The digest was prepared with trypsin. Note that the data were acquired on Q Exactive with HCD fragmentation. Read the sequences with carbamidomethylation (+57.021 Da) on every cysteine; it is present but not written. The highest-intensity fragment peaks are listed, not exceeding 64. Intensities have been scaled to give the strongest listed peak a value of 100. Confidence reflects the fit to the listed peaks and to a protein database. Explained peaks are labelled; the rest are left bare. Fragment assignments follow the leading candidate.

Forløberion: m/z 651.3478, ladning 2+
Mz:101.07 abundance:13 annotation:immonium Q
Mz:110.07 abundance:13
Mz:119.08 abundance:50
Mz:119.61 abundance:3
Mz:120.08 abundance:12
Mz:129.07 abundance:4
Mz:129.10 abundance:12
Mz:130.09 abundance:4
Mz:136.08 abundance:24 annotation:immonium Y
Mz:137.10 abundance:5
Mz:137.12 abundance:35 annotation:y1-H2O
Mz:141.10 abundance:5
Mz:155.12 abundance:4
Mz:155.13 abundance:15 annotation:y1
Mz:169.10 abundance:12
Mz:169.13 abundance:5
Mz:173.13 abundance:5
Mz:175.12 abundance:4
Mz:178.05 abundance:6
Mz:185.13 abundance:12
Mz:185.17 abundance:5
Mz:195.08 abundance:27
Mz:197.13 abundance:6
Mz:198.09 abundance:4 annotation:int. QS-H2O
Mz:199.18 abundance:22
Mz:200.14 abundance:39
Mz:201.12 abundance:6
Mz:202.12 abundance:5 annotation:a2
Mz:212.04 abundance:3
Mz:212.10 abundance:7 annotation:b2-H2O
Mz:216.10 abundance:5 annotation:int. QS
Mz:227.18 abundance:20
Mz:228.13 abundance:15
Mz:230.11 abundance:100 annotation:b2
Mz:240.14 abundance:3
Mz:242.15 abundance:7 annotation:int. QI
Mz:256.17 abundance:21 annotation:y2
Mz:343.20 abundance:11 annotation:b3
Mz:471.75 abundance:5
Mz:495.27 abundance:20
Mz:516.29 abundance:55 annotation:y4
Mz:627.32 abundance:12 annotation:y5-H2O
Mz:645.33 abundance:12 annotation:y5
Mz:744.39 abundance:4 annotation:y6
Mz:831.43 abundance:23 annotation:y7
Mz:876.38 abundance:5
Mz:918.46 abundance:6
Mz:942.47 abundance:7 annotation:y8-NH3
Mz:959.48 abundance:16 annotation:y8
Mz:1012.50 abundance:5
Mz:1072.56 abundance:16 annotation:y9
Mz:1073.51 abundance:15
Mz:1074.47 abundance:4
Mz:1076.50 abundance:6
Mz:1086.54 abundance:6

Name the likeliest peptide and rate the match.
TQIQSVEPYTK[Label:13C(6)15N(2)] (very high)

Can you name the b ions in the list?
b2 and b3.